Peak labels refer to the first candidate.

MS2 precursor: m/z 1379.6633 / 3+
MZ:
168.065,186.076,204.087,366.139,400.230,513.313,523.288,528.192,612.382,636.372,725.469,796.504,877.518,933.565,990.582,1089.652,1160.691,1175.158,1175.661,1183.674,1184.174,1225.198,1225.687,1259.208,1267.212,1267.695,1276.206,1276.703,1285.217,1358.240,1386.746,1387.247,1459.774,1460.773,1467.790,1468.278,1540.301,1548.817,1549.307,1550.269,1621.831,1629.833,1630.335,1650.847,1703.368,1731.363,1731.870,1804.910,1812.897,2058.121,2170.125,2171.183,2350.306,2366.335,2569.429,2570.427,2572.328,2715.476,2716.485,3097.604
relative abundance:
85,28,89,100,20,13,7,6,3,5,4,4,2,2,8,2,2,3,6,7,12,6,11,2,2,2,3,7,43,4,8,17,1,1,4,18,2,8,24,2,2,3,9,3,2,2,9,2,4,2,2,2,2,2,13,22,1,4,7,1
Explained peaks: no assignments
Top hit: none found
Observed mass: 4135.968 Da

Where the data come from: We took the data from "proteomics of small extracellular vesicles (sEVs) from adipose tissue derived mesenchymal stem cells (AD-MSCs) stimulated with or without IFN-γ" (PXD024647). The specimen is from Homo sapiens. Recorded for this sample: strain: adipose tissue-derived mesenchymal stem cells (passage 4); material: small extracellular vesicles from culture supernatant; treatment: interferon gamma pre-conditioning; medium: serum-free advanced DMEM with GlutaMAX; time: 48 h conditioning; extract: ultracentrifugation-enriched small extracellular vesicles, tryptic digest. Digestion enzyme: trypsin. What were the spectra measured on? Q Exactive HF.